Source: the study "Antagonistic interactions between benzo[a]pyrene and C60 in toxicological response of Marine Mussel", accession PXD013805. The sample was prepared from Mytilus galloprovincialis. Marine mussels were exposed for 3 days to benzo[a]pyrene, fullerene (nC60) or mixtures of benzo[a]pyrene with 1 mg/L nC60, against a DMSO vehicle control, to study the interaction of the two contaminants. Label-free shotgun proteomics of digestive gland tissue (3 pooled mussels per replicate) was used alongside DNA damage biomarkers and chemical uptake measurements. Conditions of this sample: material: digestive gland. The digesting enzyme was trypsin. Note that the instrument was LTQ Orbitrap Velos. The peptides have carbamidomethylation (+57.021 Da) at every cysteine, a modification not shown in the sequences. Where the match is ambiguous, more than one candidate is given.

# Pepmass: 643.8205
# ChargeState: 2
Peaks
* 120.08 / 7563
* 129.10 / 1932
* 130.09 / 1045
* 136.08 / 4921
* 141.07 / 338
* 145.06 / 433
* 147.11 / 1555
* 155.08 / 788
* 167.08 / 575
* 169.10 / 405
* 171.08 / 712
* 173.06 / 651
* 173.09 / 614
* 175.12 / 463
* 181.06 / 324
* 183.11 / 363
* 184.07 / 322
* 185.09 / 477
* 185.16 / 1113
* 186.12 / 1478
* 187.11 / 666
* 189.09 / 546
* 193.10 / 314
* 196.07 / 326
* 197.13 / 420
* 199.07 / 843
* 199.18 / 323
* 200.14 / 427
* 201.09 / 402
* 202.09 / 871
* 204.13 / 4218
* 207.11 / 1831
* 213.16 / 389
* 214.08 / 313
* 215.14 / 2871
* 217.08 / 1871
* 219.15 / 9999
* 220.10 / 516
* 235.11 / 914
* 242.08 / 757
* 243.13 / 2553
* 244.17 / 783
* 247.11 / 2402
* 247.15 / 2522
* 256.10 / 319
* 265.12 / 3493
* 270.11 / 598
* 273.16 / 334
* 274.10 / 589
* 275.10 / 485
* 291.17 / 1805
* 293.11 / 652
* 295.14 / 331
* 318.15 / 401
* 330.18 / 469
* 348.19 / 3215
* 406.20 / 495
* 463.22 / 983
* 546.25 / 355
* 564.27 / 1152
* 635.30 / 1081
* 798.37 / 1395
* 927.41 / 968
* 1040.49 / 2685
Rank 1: FVIEYATDGSGK - 0.99
Chemical formula: C58H87N13O20
Theoretical neutral mass: 1285.6190 Da
Error: +5.8 ppm
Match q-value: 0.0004
Assignments:
147.11  y1 +K
204.13  y2 +G
291.17  y3 +S
348.19  y4 +G
463.22  y5 +D
564.27  y6 +T
635.30  y7 +A
798.37  y8 +Y
927.41  y9 +E
1040.49  y10 +I
247.15  b2 +FV
129.10  y1-H2O
130.09  y1-NH3
186.12  y2-H2O
187.11  y2-NH3
273.16  y3-H2O
330.18  y4-H2O
546.25  y6-H2O
219.15  a2
145.06  int GS
155.08  int AT-H2O
173.06  int DG
173.09  int AT
185.16  int VI-CO
189.09  int TD-CO
199.07  int TD-H2O
207.11  int YA-CO
213.16  int VI
215.14  int IE-CO
217.08  int TD
235.11  int YA
243.13  int IE
256.10  int TDG-H2O
265.12  int EY-CO
274.10  int TDG
275.10  int EY-H2O
293.11  int EY
406.20  int IEY
120.08  Imm-F
136.08  Imm-Y